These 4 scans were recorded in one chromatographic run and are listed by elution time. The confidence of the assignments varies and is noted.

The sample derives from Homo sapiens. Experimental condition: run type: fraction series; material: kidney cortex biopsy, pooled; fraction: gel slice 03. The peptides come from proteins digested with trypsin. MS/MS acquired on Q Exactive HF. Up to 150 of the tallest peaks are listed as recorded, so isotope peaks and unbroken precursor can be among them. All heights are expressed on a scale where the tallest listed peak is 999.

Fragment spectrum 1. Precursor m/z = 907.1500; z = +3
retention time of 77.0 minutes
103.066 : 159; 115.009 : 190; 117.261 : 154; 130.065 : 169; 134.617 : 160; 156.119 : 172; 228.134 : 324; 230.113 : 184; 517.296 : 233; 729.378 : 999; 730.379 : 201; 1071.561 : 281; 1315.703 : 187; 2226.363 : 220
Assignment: ASLAQFEQKWTMLITQLPDIQEK isolated at M+1 - uncertain
Ions assigned: 230.113 is TQ internal | 517.296 is y4 | 729.378 is y6 | 730.379 is y6 iso1 | 1071.561 is y9 | 1315.703 is y22-NH3^2

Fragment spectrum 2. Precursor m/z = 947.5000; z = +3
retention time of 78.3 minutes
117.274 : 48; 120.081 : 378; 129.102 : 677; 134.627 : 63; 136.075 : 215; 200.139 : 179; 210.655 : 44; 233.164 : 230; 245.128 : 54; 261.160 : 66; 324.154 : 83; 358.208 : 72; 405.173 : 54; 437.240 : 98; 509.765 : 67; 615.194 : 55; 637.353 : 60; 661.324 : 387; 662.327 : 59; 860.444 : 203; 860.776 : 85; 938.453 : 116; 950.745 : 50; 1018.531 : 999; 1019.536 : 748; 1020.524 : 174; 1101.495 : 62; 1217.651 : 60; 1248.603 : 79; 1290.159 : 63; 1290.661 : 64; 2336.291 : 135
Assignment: FIPPELSIWDYFIAKPFLPSSQSR isolated at M+2 - uncertain
Ions assigned: 120.081 is imm(F) | 136.075 is imm(Y) | 200.139 is AK internal | 233.164 is a2 | 245.128 is y2-NH3 | 261.160 is b2 | 324.154 is PPE internal | 358.208 is b3 | 437.240 is IPPE internal | 509.765 is y9^2 | 637.353 is PPELSI internal | 661.324 is y6 | 662.327 is y6 iso1 | 1018.531 is y9 | 1019.536 is y9 iso1 | 1217.651 is y11

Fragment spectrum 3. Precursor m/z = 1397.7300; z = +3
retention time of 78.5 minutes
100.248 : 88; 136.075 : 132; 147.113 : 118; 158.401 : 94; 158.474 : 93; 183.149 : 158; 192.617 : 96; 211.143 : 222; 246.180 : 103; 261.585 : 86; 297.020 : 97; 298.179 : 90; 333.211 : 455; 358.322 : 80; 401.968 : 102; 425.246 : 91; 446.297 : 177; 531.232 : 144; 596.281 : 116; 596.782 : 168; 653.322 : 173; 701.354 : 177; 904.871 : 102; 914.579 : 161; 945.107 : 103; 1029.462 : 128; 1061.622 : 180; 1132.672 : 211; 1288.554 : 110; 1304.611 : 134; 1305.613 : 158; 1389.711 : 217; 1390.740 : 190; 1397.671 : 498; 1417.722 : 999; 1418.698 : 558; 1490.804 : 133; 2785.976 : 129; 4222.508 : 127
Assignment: C[+57.0215]VRDPETGLYLLPLSSTQSPLVDSATQQAFQNLLLSVK isolated at M+2 - outside chance; or C[+57.0215]VRDPETGLYLLPLSSTQSPLVDSATQQ[+0.9840]AFQNLLLSVK isolated at M+1 - outside chance; or C[+57.0215]VRDPETGLYLLPLSSTQSPLVDSATQ[+0.9840]QAFQNLLLSVK isolated at M+1 - outside chance; or C[+57.0215]VRDPETGLYLLPLSSTQ[+0.9840]SPLVDSATQQAFQNLLLSVK isolated at M+1 - outside chance
Deamidation and a 13C precursor both add about 1 Da.
Ions assigned under the best match: 136.075 is imm(Y) | 147.113 is y1 | 183.149 is LP-CO internal | 211.143 is LP internal | 246.180 is y2 | 333.211 is y3 | 446.297 is y4 | 531.232 is b4 | 596.281 is b10^2 | 596.782 is b10^2 iso1 | 914.579 is y8 | 1061.622 is y9 | 1132.672 is y10 | 1304.611 is b11 | 1305.613 is b11 iso1 | 1389.711 is a12 | 1417.722 is b12 | 1490.804 is y28-H2O^2

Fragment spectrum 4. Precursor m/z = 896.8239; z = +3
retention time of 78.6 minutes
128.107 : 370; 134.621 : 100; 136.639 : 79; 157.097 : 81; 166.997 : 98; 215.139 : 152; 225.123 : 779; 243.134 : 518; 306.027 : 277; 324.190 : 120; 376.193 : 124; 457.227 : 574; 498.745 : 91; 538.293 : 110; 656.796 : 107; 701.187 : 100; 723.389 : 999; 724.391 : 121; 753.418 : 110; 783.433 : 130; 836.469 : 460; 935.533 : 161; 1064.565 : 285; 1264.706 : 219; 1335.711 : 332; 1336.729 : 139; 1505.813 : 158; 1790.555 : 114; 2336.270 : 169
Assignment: [+42.0106]-LSVDVNILESAGIASLEVLPLHNSR - uncertain
Ions assigned: 128.107 is a1 | 215.139 is a2 | 225.123 is b2-H2O | 243.134 is b2 | 324.190 is b3-H2O | 376.193 is y3 | 457.227 is b4 | 538.293 is b5-H2O | 723.389 is y6 | 724.391 is y6 iso1 | 753.418 is y14^2 | 783.433 is b7 | 836.469 is y7 | 935.533 is y8 | 1064.565 is y9 | 1264.706 is y11 | 1335.711 is b13-H2O | 1505.813 is y14